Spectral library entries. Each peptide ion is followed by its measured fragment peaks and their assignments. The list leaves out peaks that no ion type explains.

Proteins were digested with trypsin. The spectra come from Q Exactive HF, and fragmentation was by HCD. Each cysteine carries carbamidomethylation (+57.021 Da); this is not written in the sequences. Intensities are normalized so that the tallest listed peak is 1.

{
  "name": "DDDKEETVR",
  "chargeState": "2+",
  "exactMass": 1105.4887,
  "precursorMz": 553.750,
  "peaks": {"112.087": [0.11, "immonium R-NH3"],"158.091": [0.18, "y1-NH3"],"175.118": [0.86, "y1"],"203.065": [0.24, "a2"],"231.060": [0.23, "b2"],"244.128": [0.26, "y4-NH3(2+)"],"257.160": [0.08, "y2-NH3"],"274.186": [0.13, "y2"],"372.696": [0.10, "y6-NH3(2+)"],"375.234": [0.27, "y3"],"381.211": [0.39, "y6(2+)"],"438.723": [0.30, "y7(2+)"],"496.237": [0.22, "y8(2+)"],"504.274": [0.62, "y4"],"544.740": [0.09, "precursor-H2O(2+)"],"545.241": [0.12, "precursor-NH3(2+)"],"615.307": [0.10, "y5-H2O"],"633.318": [1.00, "y5"],"761.411": [0.20, "y6"],"876.438": [0.17, "y7"]}
}
Reliability: 99%